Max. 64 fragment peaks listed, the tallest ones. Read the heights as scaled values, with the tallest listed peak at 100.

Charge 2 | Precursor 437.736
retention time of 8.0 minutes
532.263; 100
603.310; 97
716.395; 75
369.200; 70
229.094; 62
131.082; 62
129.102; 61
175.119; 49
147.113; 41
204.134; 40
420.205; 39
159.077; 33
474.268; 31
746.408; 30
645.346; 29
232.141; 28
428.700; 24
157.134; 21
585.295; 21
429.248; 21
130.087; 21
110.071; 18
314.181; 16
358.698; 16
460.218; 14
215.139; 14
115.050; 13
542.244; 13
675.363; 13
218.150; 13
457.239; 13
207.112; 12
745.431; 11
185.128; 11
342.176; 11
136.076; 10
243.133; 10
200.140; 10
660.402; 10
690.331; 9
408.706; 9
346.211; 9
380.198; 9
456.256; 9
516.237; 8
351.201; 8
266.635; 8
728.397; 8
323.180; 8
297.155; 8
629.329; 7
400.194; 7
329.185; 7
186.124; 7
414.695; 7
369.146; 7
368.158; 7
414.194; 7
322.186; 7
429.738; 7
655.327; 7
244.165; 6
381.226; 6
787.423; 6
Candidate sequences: {"SAIEQQAK": "very high, 99%"}
Formula: C36H63N11O14
Share of listed intensity explained: 38%
Protein: Small ribosomal subunit protein bS18 (rpsR, F0RHN6)
Location: 2-9
Taxon: Cellulophaga lytica
Measured neutral mass: 873.457 Da
Order not shown by the fragments: S1-A2
Fragment ions:
532.263; 100 [unassigned]
603.310; 97 [y5]
716.395; 75 [y6]
369.200; 70 [unassigned]
229.094; 62 [unassigned]
131.082; 62 [a2]
129.102; 61 [y1-H2O]
175.119; 49 [unassigned]
147.113; 41 [y1]
204.134; 40 [unassigned]
420.205; 39 [unassigned]
159.077; 33 [b2]
474.268; 31 [y4]
746.408; 30 [unassigned]
645.346; 29 [unassigned]
232.141; 28 [unassigned]
428.700; 24 [unassigned]
157.134; 21 [unassigned]
585.295; 21 [y5-H2O]
429.248; 21 [unassigned]
130.087; 21 [y1-NH3]
110.071; 18 [unassigned]
314.181; 16 [unassigned]
358.698; 16 [y6++]
460.218; 14 [unassigned]
215.139; 14 [unassigned]
115.050; 13 [unassigned]
542.244; 13 [unassigned]
675.363; 13 [unassigned]
218.150; 13 [y2]
457.239; 13 [y4-NH3]
207.112; 12 [unassigned]
745.431; 11 [unassigned]
185.128; 11 [unassigned]
342.176; 11 [unassigned]
136.076; 10 [unassigned]
243.133; 10 [unassigned]
200.140; 10 [y2-H2O]
660.402; 10 [unassigned]
690.331; 9 [unassigned]
408.706; 9 [unassigned]
346.211; 9 [y3]
380.198; 9 [unassigned]
456.256; 9 [y4-H2O]
516.237; 8 [unassigned]
351.201; 8 [unassigned]
266.635; 8 [unassigned]
728.397; 8 [unassigned]
323.180; 8 [unassigned]
297.155; 8 [unassigned]
629.329; 7 [unassigned]
400.194; 7 [unassigned]
329.185; 7 [y3-NH3]
186.124; 7 [unassigned]
414.695; 7 [unassigned]
369.146; 7 [unassigned]
368.158; 7 [unassigned]
414.194; 7 [unassigned]
322.186; 7 [unassigned]
429.738; 7 [unassigned]
655.327; 7 [unassigned]
244.165; 6 [a3]
381.226; 6 [unassigned]
787.423; 6 [unassigned]
Likely co-fragmented peptide: GGNLYHGR/2 at m/z 437.22, with b2 115.050, y1 175.119, b3 229.094, y2 232.141, b4 342.176, y3 369.200, y4 532.263, y5 645.346

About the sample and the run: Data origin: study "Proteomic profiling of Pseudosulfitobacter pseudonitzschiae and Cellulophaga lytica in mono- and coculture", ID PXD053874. Species listed for the study: Cellulophaga lytica and Pseudosulfitobacter pseudonitzschiae. Protein cleavage by trypsin. Recorded with HCD fragmentation (instrument: Orbitrap Exploris 480).